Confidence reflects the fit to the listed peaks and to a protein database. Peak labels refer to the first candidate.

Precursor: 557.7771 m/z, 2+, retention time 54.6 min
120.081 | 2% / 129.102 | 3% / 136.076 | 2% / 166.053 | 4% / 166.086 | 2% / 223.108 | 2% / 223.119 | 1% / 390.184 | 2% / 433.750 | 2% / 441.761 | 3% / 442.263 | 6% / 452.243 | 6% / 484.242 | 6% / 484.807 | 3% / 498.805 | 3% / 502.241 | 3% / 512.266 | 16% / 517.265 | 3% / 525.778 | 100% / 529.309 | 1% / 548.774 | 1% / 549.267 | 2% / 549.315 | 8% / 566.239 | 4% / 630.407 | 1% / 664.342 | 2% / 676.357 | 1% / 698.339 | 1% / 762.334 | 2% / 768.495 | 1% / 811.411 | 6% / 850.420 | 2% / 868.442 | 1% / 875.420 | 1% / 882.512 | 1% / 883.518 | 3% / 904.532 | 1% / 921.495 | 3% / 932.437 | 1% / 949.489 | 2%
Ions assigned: 525.778 = parent-CH4SO++ | 549.315 = y5+ | 811.411 = y7+ | 566.239 = b4+ | 502.241 = b4-CH4SO+ | 549.267 = parent-NH3++ | 223.108 = y2+ | 120.081 = imm(F) | 166.086 = y1+ | 762.334 = b6-NH3+ | 664.342 = y6+ | 390.184 = b6++ | 932.437 = b8-NH3+ | 548.774 = parent-H2O++ | 875.420 = b7-NH3+
First choice: M(+15.99)RFDGRLGF [confident, 99%]
Mods: oxidation on M1; Elemental formula: C49H75N15O13S; Error: +0.6 ppm; Share of listed intensity explained: 64%; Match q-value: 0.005; Protein: U8 snoRNA-decapping enzyme (NUDT16, Q96DE0); Species: Homo sapiens; Measured neutral mass: 1113.540 Da

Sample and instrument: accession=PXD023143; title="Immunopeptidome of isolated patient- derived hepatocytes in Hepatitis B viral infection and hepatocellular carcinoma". Sample source (organism): Homo sapiens. Sample conditions: extract: HLA-I bound peptides (immunoprecipitation). These are peptides measured without any protease digest. The fragmentation method was HCD, and the measurements were made on Orbitrap Fusion Lumos.